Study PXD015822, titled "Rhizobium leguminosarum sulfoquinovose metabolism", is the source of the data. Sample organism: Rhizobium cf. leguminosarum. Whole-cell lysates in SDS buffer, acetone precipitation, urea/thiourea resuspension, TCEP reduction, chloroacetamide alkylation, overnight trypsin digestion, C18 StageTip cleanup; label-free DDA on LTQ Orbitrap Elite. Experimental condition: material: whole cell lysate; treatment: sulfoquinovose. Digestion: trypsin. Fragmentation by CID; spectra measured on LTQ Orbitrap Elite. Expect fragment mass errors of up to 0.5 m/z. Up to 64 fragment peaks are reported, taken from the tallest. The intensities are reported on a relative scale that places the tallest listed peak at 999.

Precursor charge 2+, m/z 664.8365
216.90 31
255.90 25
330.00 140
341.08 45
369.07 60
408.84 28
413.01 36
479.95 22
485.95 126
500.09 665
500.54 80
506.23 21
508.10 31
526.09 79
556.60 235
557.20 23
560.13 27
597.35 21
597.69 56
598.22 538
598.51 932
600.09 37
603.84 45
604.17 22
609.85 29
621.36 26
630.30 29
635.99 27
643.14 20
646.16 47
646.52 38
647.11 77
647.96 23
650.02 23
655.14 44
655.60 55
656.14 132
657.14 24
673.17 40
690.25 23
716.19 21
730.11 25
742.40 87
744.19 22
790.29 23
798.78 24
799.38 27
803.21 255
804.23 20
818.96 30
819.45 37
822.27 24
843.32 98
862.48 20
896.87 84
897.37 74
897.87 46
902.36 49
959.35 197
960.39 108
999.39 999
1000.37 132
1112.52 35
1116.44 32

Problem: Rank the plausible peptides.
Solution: TDIPVFGIC(+57.02)LGH
ID confidence: confident, 99%

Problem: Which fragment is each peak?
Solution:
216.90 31 b2
255.90 25 ?
330.00 140 b3
341.08 45 ?
369.07 60 ?
408.84 28 ?
413.01 36 ?
479.95 22 ?
485.95 126 y4
500.09 665 y9²⁺
500.54 80 ?
506.23 21 ?
508.10 31 b5-H2O
526.09 79 b5
556.60 235 y10²⁺
557.20 23 ?
560.13 27 ?
597.35 21 ?
597.69 56 ?
598.22 538 ?
598.51 932 ?
600.09 37 ?
603.84 45 ?
604.17 22 ?
609.85 29 ?
621.36 26 ?
630.30 29 ?
635.99 27 ?
643.14 20 ?
646.16 47 ?
646.52 38 ?
647.11 77 ?
647.96 23 ?
650.02 23 ?
655.14 44 b6-H2O
655.60 55 ?
656.14 132 y6
657.14 24 y6 13C
673.17 40 b6
690.25 23 ?
716.19 21 ?
730.11 25 ?
742.40 87 ?
744.19 22 ?
790.29 23 ?
798.78 24 ?
799.38 27 ?
803.21 255 y7
804.23 20 y7 13C
818.96 30 ?
819.45 37 ?
822.27 24 ?
843.32 98 b8
862.48 20 ?
896.87 84 ?
897.37 74 ?
897.87 46 ?
902.36 49 y8
959.35 197 ?
960.39 108 ?
999.39 999 y9
1000.37 132 y9 13C
1112.52 35 y10
1116.44 32 b10

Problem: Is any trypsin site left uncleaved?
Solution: Missed sites: 0.

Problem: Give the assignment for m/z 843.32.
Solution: That peak, m/z 843.32, is b8: the first 8 residues (TDIPVFGI), charge 1+.

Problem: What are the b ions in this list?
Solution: b2, b3, b5, b6, b8 and b10.

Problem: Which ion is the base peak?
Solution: m/z 999.39 is due to y9, that is, the last 9 residues (PVFGICLGH), charge 1+.